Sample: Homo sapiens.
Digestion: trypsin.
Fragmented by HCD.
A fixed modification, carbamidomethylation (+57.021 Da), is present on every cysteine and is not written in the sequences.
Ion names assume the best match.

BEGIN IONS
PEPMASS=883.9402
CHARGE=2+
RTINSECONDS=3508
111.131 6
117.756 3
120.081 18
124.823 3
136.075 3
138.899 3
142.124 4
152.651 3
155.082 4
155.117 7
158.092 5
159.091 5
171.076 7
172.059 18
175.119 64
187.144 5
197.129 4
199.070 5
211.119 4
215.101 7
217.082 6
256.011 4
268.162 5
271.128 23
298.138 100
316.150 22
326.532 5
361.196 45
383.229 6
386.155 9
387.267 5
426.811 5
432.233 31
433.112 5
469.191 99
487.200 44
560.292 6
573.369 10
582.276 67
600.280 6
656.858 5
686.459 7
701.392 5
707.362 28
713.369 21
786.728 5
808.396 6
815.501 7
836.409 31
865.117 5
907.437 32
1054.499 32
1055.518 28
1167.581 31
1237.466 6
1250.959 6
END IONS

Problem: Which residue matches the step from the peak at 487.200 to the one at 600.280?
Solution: Subtraction gives 113.080, which matches the residue mass of leucine or isoleucine (L/I) (113.084).

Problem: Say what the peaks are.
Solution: y1 +R at 175.12, y2 +W at 361.20, y3 +A at 432.23, y4 +Q at 560.29, y5 +F at 707.36, y6 +E at 836.41, y7 +A at 907.44, y8 +F at 1054.50, y9 +L at 1167.58, b1 +[Acetyl]-E at 172.06, b2 +V at 271.13, b3 +D at 386.16, b4 +T at 487.20, b5 +I at 600.28, b6 +L at 713.37, y1-NH3 at 158.09, b4-H2O at 469.19, b5-H2O at 582.28, internal DT-H2O at 199.07, internal VD at 215.10, internal DT at 217.08, internal VDT-H2O at 298.14, internal VDT at 316.15, F immonium at 120.08, W immonium at 159.09

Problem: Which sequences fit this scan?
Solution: [Acetyl]-EVDTILFAEFQAWR
Certainty: 99%
Not ruled out: -

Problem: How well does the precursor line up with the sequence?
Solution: The calculated m/z equals 883.9410; accordingly, the error equals -1.0 ppm.